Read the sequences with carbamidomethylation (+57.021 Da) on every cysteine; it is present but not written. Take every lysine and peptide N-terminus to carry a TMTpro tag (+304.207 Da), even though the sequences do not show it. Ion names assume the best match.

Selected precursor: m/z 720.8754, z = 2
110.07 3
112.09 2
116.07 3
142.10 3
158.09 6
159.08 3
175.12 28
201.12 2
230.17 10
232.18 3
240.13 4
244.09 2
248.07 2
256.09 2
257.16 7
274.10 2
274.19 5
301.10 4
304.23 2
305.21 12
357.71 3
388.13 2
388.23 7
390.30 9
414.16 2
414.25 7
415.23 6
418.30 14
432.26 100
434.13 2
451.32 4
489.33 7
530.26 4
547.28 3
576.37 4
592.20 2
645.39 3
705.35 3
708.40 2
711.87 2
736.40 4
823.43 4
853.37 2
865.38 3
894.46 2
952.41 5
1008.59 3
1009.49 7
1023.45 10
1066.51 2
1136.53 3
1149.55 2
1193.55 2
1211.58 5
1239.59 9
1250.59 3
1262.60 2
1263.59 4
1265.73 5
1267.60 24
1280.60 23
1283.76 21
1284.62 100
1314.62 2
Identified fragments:
112.09	immonium R-NH3
158.09	y1-NH3
159.08	int AS
175.12	y1
201.12	int TV
244.09	int ADG
248.07	int SC
256.09	int SAD-H2O
257.16	y2-NH3
274.10	int SAD
274.19	y2
305.21	cleaved tag
390.30	a1
414.25	y4-H2O
415.23	y4-NH3
418.30	b1
432.26	y4
434.13	int CSAD
489.33	b2
530.26	y5-NH3
547.28	y5
576.37	b3
705.35	y7
708.40	a4
711.87	precursor-H2O++
736.40	b4
823.43	b5
865.38	y8
894.46	b6
952.41	y9
1009.49	b7
1023.45	y10
1066.51	b8
1149.55	b9-H2O
Rank 1: LASCSADGTVR [0.99]
Chemical formula: C52[13C]7H102N16[15N]2O21S | Monoisotopic mass: 1439.7363 Da | Error: -0.0 ppm | Share of listed intensity explained: 52% | Source protein: Striatin-4 (Strn4, P58404) | Species: Mus musculus | Order taken from the database: none

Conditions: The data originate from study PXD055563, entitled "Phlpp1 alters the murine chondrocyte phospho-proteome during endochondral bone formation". The sample was sourced from Mus musculus. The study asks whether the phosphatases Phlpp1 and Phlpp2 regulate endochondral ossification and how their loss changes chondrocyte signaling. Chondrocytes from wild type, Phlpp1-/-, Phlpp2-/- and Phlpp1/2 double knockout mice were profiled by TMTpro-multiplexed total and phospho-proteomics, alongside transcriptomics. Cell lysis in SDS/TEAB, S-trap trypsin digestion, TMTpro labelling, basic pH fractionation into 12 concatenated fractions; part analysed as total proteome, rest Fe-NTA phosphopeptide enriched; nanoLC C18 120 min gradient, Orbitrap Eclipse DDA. The sample: material: chondrocytes; extract: total protein (unenriched); fraction: 12. Digestion: trypsin.